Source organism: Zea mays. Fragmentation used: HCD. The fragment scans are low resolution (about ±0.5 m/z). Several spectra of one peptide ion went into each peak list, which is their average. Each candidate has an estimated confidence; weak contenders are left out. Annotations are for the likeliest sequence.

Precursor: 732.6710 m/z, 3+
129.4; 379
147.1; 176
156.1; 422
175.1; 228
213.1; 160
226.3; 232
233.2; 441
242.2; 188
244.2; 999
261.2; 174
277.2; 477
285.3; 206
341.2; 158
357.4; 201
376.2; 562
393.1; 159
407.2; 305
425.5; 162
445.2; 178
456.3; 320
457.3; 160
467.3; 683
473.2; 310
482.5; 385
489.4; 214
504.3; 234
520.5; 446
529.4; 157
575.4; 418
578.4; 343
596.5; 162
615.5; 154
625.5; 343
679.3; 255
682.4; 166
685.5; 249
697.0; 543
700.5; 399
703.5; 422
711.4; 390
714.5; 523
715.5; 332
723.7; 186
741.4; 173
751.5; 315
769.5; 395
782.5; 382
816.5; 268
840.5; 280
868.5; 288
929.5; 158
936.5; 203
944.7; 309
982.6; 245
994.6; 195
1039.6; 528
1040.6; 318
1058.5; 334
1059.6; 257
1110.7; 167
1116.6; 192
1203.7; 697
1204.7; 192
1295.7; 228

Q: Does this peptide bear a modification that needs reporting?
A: Yes, the peptide is modified: oxidation on M15.

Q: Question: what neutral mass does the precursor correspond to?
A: Take the m/z, subtract 1.00728, multiply what remains by 3, and you get 2194.991 Da.

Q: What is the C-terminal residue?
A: Histidine (H)

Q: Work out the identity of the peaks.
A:
ion	m/z
y(1) +H	156.1
y(4) +PTL	467.3
y(5) +E	596.5
y(6) +D	711.4
y(7) +A	782.5
y(8) +M(+15.99)	929.5
y(9) +E	1058.5
y(13)²⁺	714.5
b(3) +AGR	285.3
b(7)	625.5
b(8) +G	682.4
b(9) +S	769.5
b(10) +V	868.5
b(11) +N	982.6
b(12) +G	1039.6
b(12)²⁺	520.5
a(9)	741.4
a(10)	840.5
b(12) isotope	1040.6
y(9) isotope	1059.6

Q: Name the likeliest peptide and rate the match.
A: AGRPGADGSVNGVEM(+15.99)ADEPTLH
Chance of being right: 99%